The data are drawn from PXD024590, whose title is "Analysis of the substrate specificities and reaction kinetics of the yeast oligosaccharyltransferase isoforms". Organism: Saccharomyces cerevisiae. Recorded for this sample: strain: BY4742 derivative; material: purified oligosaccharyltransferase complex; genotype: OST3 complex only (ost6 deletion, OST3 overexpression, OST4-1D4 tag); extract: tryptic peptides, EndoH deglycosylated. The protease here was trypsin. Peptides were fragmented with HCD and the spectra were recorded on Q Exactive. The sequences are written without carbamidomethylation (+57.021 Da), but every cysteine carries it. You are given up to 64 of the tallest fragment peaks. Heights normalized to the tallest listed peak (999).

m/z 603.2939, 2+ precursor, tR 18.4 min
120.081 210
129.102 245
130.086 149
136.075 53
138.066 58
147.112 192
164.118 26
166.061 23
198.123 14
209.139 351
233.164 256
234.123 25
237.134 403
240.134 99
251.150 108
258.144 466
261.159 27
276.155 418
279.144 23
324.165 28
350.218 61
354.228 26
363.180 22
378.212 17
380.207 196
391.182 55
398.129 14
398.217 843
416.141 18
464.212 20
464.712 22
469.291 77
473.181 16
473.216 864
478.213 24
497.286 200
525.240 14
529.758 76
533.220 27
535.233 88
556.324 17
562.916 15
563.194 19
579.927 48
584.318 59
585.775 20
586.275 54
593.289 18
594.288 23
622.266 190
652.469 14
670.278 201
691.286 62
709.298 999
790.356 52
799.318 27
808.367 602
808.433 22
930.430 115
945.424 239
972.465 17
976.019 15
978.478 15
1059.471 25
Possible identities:
1) FLHVSSGSDEK: very high
Modifications: none
Formula: C52H80N14O19
Monoisotopic mass: 1204.5724 Da
Precursor mass error: +0.7 ppm
Protein's organism: Saccharomyces cerevisiae
Neutral mass: 1204.573 Da
Cleavage: one end was not made by the enzyme
Residues the ladder does not order: none
Matched peaks:
120.081 210 Imm-F
129.102 245 y1-H2O
130.086 149 y1-NH3
136.075 53 ?
138.066 58 ?
147.112 192 y1
164.118 26 ?
166.061 23 ?
198.123 14 ?
209.139 351 internal HV-CO
233.164 256 a2
234.123 25 ?
237.134 403 internal HV
240.134 99 ?
251.150 108 internal LH
258.144 466 y2-H2O
261.159 27 b2
276.155 418 y2
279.144 23 ?
324.165 28 internal HVS
350.218 61 internal LHV
354.228 26 ?
363.180 22 ?
378.212 17 ?
380.207 196 b3-H2O
391.182 55 y3
398.129 14 ?
398.217 843 b3
416.141 18 ?
464.212 20 y9-H2O++
464.712 22 y9-H2O++ 13C
469.291 77 a4
473.181 16 ?
473.216 864 y9++
478.213 24 y4
497.286 200 b4
525.240 14 ?
529.758 76 y10++
533.220 27 ?
535.233 88 y5
556.324 17 a5
562.916 15 ?
563.194 19 ?
579.927 48 ?
584.318 59 b5
585.775 20 ?
586.275 54 ?
593.289 18 ?
594.288 23 precursor-H2O++
622.266 190 y6
652.469 14 ?
670.278 201 ?
691.286 62 y7-H2O
709.298 999 y7
790.356 52 y8-H2O
799.318 27 ?
808.367 602 y8
808.433 22 ?
930.430 115 b9
945.424 239 y9
972.465 17 ?
976.019 15 ?
978.478 15 ?
1059.471 25 b10